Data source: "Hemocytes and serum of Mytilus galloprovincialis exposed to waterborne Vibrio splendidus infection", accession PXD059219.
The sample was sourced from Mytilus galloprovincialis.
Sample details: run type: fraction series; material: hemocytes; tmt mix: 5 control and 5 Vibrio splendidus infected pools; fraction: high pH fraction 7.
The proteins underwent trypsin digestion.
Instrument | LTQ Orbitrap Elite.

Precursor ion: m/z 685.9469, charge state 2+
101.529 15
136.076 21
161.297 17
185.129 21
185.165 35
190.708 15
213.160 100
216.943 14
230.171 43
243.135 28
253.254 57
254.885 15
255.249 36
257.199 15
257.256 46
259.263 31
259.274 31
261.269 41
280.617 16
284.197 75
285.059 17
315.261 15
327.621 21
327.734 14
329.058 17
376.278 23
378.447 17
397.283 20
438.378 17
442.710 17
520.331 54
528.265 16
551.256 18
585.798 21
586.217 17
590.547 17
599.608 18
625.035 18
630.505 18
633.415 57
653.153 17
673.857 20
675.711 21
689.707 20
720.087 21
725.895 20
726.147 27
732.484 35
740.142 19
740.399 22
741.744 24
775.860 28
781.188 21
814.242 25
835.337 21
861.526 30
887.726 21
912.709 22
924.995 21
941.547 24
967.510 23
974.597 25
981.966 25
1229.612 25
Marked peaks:
m/z 376.28: y(1) +K[TMT6plex]
m/z 520.33: y(3) +SG
m/z 633.42: y(4) +L
m/z 732.48: y(5) +V
m/z 861.53: y(6) +E
m/z 974.60: y(7) +I
m/z 213.16: b(2) +LV
m/z 284.20: b(3) +A
m/z 397.28: b(4) +L
m/z 185.17: a(2)
m/z 230.17: tag ion
Leading candidate: LVALIEVLSGK[TMT6plex] (confidence 99%)
PTMs: a TMT 6/10/11-plex tag on K11
Elemental formula: C61[13C]4H116N13[15N]O17
Monoisotopic mass: 1369.8747 Da
Error: +3.3 ppm
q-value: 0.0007
Measured neutral mass: 1369.879 Da